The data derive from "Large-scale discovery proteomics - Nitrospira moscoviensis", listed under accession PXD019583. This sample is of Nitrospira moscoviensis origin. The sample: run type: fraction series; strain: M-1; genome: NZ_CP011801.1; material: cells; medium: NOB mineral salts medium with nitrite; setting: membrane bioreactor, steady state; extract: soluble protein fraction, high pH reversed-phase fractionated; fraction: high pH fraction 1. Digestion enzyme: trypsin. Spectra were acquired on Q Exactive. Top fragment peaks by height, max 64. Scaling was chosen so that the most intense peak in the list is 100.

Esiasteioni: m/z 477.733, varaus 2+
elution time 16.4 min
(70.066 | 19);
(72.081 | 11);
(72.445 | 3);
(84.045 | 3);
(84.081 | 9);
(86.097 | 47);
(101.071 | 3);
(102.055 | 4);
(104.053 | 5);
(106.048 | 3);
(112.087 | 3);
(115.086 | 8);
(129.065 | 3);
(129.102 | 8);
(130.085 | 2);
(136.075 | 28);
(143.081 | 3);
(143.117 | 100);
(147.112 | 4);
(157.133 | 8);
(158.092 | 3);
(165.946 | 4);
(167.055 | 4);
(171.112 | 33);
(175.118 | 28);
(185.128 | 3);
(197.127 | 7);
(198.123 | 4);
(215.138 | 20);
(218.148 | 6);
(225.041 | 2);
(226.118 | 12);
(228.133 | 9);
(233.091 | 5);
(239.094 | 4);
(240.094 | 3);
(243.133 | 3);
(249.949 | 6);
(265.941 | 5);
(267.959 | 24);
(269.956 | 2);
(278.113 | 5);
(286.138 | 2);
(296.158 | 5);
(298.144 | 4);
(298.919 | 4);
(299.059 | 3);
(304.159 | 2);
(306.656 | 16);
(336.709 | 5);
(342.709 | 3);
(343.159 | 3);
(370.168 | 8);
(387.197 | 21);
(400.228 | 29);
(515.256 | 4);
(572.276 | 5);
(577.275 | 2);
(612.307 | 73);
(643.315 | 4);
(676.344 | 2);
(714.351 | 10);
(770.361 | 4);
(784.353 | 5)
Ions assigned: y1 = 175.118; y3 = 387.197; y4 = 515.256; y5 = 612.307; y5 2+ = 306.656; y7 = 784.353; b2 = 171.112; b3 = 228.133; b4 = 343.159; y1-NH3 = 158.092; y3-NH3 = 370.168; y5-NH3 2+ = 298.144; a2 = 143.117; PQ-CO internal = 198.123; PQ internal = 226.118; LGD internal = 286.138; immonium P = 70.066; immonium Q-NH3 = 84.045; immonium L/I = 86.097; immonium Q = 101.071; immonium R-NH3 = 112.087
Proposed sequence: GLGDPQPDR - 99%
Molecular formula: C39H63N13O15
Calculated mass: 953.4567 Da
Explained intensity: 59%
Backbone bonds with an ion: 6 of 8
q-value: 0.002
Protein: Cytochrome c (NITMOv2_3980, A0A0K2GHM1)
Precursor neutral mass: 953.451 Da